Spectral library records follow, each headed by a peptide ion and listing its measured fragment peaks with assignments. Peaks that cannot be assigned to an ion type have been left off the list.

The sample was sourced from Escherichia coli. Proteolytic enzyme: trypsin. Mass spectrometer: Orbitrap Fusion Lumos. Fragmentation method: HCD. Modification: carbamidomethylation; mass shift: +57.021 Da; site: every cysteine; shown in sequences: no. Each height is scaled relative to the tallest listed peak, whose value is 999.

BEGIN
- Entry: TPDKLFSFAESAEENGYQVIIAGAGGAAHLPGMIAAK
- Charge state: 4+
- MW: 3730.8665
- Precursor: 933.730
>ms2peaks
242.1870 168 <internal KL>
568.7872 123 <b10++>
603.2981 105 <b11-H2O++>
612.3033 153 <b11++>
638.8165 134 <b12-H2O++>
647.8223 90 <b12++>
648.3230 91 <b12++ M+1>
661.3587 236 <y15++>
687.3886 363 <y7>
696.8776 248 <y16++>
702.3849 131 <b6>
712.3440 254 <b13++>
753.4196 398 <y17++>
776.8651 314 <b14++>
789.4167 106 <b7>
800.4734 99 <y8>
809.9619 698 <y18++>
833.8857 210 <b15++>
859.4960 425 <y19++>
859.9979 507 <y19++ M+1>
862.3969 143 <b16++>
923.5254 458 <y20++>
929.2244 187 <precursor-H2O++++>
929.4744 613 <precursor-NH3++++>
929.7247 999 <precursor-NH3++++ M+1>
929.9741 971 <precursor-NH3++++ M+2>
936.4860 133 <b8>
1005.0568 239 <y21++>
1007.5237 148 <b9>
1007.9575 109 <b18++>
1033.5687 543 <y22++>
1057.4924 131 <b19++>
1090.5894 538 <y23++>
1136.5656 206 <b10>
1146.6016 122 <y24-NH3++>
1155.1111 323 <y24++>
1155.6119 556 <y24++ M+1>
1193.6500 125 <y13>
1211.1238 108 <y25-NH3++>
1219.6337 322 <y25++>
1255.1512 98 <y26++>
1255.6531 196 <y26++ M+1>
1294.6365 127 <b12>
1321.7087 178 <y15>
1392.7454 179 <y16>
1423.6838 98 <b13>
1505.8315 134 <y17>
END
Confidence: confident

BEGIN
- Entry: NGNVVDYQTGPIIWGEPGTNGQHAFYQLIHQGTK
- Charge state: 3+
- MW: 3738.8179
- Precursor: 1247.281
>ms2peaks
172.0721 110 <b2>
258.1202 65 <a3>
286.1153 336 <b3>
357.1892 120 <a4>
368.1577 98 <b4-NH3>
385.1842 528 <b4>
433.2419 119 <y4>
450.1997 61 <internal YQTG>
467.2265 177 <b5-NH3>
484.2530 182 <b5>
570.3013 245 <y5>
582.2533 66 <b6-NH3>
599.2803 133 <b6>
683.3858 82 <y6>
745.3173 105 <b7-NH3>
762.3447 134 <b7>
796.4684 63 <y7>
873.3757 77 <b8-NH3>
890.4042 111 <b8>
924.5292 74 <y8>
974.4283 79 <b9-NH3>
991.4510 132 <b9>
999.0062 999 <y18++>
1048.4722 84 <b10>
1063.5284 87 <y19++>
1087.5924 78 <y9>
1092.0386 645 <y20++>
1176.5695 100 <y21-NH3++>
1185.0780 981 <y21++>
1234.6628 95 <y10>
1241.2820 190 <precursor-H2O+++>
1241.6150 958 <y22++>
1258.6117 92 <b12>
1305.6976 82 <y11>
1346.6897 396 <y24++>
1371.6947 132 <b13>
1375.2001 828 <y25++>
1417.2169 95 <y26-NH3++>
1425.7250 597 <y26++>
1442.7551 92 <y12>
1481.2454 205 <y27-NH3++>
1489.7545 223 <y27++>
1557.7700 92 <b14>
1571.2858 304 <y28++>
1571.7874 685 <y28++ M+1>
1619.7867 63 <y29-H2O++>
1628.7999 500 <y29++>
1669.8235 94 <y30-NH3++>
1678.3329 342 <y30++>
1743.8414 72 <b16>
1744.8401 92 <b16 M+1>
1997.0042 161 <y18>
END
Confidence: confident

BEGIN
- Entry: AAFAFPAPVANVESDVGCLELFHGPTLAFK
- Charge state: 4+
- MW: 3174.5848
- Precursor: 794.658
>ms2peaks
169.0976 54 <internal PA>
169.1340 78 <internal PV-CO>
197.1289 57 <internal PV>
219.1134 88 <internal AF>
245.1290 118 <internal FP>
268.1660 54 <internal APV>
290.1507 421 <b3>
294.1819 65 <y2>
316.1664 65 <internal AFP>
333.1930 94 <a4>
361.1882 444 <b4>
365.2195 123 <y3>
387.2041 81 <internal AFPA>
436.2563 71 <internal PAPVA>
437.2199 79 <internal AFAF>
463.2358 112 <internal FAFP>
480.2622 214 <a5>
508.2569 508 <b5>
550.2997 89 <internal PAPVAN>
565.8227 60 <y10++>
676.3473 200 <b7>
733.4266 190 <y7>
766.9031 91 <y13++>
834.0916 387 <y23+++>
844.9473 217 <y15++>
857.7706 49 <y24+++>
870.4847 141 <y8>
872.4699 81 <b9>
890.1217 703 <y25+++>
902.4611 202 <y16++>
939.1451 244 <y26+++>
939.4793 463 <y26+++ M+1>
943.5052 85 <b10>
945.9769 743 <y17++>
1001.4933 134 <y18-H2O++>
1010.4984 999 <y18++>
1017.5538 96 <y9>
1057.5488 240 <b11>
1060.0328 141 <y19++>
1117.0541 150 <y20++>
1130.6395 88 <y10>
1152.5759 105 <y21++>
1153.0746 167 <y21++ M+1>
1156.6165 68 <b12>
1250.6328 94 <y23++>
1259.6785 59 <y11>
END
Confidence: confident

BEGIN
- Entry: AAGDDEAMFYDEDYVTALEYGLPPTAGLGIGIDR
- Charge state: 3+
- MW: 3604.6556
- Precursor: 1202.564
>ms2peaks
175.1191 14 <y1>
243.1341 20 <internal LE>
314.1721 13 <internal ALE>
350.1350 12 <internal EYG>
415.2196 16 <internal TALE>
460.2527 29 <y4>
463.2199 23 <internal LEYG>
535.3053 20 <y11++>
537.3036 11 <internal PPTAGL>
559.2005 15 <b6>
583.8313 490 <y12++>
630.2380 29 <b7>
630.3582 31 <y6>
640.3734 27 <y13++>
743.2686 13 <b8-H2O>
761.2788 66 <b8>
800.4640 37 <y8>
871.5007 13 <y9>
908.3475 63 <b9>
1069.6024 55 <y11>
1071.4105 43 <b10>
1148.6459 15 <y12-H2O>
1166.6550 999 <y12>
1196.8970 13 <precursor-NH3+++>
1279.7386 29 <y13>
1315.4812 14 <b12>
1336.7610 108 <y14>
1430.5088 38 <b13>
1499.8285 45 <y15>
1593.5682 31 <b14>
1628.8691 15 <y16>
1692.6418 40 <b15>
1793.6906 17 <b16>
1846.7109 14 <b17-H2O>
1864.7240 21 <b17>
END
Confidence: confident